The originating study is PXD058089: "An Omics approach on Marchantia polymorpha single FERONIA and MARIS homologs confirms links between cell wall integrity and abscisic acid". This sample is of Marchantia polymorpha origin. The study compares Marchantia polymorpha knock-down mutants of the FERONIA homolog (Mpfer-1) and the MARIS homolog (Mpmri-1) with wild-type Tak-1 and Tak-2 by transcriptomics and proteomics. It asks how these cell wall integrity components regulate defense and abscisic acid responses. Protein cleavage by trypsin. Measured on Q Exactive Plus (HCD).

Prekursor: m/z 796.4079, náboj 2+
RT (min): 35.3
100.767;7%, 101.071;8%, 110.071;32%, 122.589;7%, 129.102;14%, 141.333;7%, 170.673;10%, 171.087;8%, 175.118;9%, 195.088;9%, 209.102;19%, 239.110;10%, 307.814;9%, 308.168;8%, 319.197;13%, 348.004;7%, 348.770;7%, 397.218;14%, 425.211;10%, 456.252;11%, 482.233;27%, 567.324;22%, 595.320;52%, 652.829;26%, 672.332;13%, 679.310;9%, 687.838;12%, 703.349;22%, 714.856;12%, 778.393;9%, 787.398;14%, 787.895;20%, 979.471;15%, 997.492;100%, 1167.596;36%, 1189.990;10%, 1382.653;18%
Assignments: 319.197 y3, 456.252 y4, 672.332 y6, 997.492 y9, 1167.596 y11, 652.829 y12^2, 703.349 y13^2, 425.211 b4, 482.233 b5, 595.320 b6, 687.838 b13^2, 129.102 y1-H2O, 979.471 y9-H2O, 397.218 a4, 567.324 a6, 787.398 p-H2O^2, 787.895 p-NH3^2, 195.088 int(HG), 110.071 H immonium
Call: VSTHGLPIDSEHTAK
Confidence in the match: secure
Calculated monoisotopic mass: 1590.8002 Da
Precursor mass error: +0.7 ppm
Share of listed intensity explained: 72%